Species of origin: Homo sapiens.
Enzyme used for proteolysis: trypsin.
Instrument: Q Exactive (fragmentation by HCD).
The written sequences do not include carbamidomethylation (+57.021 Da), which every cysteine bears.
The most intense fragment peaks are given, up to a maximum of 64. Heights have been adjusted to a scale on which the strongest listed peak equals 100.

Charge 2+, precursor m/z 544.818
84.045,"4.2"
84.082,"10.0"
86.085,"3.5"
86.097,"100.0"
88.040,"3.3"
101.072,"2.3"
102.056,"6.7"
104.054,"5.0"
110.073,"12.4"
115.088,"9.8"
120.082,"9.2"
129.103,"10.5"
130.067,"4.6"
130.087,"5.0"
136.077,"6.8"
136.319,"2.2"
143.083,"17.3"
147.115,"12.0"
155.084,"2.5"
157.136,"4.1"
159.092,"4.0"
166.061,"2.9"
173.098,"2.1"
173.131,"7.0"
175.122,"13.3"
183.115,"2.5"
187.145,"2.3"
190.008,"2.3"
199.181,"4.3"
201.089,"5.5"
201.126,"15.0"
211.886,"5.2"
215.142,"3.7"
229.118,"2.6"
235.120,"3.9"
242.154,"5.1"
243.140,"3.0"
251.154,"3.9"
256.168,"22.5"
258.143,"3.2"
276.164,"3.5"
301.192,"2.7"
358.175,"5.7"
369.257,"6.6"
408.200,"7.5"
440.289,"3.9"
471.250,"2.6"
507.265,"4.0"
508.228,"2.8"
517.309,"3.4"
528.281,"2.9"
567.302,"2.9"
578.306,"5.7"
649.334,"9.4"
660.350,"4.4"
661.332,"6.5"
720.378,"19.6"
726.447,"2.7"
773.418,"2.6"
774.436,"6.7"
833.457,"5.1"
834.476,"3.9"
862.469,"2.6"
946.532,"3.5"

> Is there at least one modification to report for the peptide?
Yes, record carbamylation on the N-terminus.

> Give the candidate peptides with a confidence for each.
(carb)-VLLAAAVCTK (strong)

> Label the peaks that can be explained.
84.082 -> Imm-K-NH3; 86.097 -> Imm-L/I; 115.088 -> a1; 129.103 -> y1-H2O; 130.087 -> y1-NH3; 143.083 -> b1; 147.115 -> y1; 242.154 -> AAV internal; 256.168 -> b2; 369.257 -> b3; 408.200 -> y3; 440.289 -> b4; 507.265 -> y4; 578.306 -> y5; 649.334 -> y6; 720.378 -> y7; 833.457 -> y8; 946.532 -> y9

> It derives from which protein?
Coatomer subunit delta (ARCN1, P48444), residues 2 to 11.

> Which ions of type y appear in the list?
y1, y3, y4, y5, y6, y7, y8 and y9.

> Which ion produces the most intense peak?
The m/z 86.097 peak is Imm-L/I, meaning the immonium ion of leucine or isoleucine.